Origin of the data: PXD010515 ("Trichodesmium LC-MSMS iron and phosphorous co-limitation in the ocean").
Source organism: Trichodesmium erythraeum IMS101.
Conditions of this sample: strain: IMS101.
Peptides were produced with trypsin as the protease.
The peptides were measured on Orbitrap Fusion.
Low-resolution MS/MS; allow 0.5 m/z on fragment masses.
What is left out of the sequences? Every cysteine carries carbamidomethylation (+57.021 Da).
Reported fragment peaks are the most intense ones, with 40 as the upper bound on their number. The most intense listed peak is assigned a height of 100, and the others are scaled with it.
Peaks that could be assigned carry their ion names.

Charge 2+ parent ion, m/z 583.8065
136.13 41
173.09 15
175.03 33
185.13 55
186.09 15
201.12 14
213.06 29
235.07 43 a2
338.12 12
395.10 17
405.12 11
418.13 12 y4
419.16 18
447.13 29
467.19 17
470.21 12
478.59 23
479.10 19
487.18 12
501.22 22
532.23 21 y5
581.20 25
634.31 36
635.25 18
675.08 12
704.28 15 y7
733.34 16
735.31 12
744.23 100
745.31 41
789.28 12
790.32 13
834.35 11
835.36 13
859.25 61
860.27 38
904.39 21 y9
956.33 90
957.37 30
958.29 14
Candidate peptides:
1. YVSITANVDGK 0.90
Mods: none; Chemical formula: C51H83N13O18; Mass error: +0.5 ppm; Matched intensity: 11%; Backbone bonds with an ion: 4 of 10; Protein: ATP phosphoribosyltransferase (hisG, Q118Q1); Location: 240-250; Stretches of unproven order: Y1-V2, S3-I4, T5-A6, V8-K11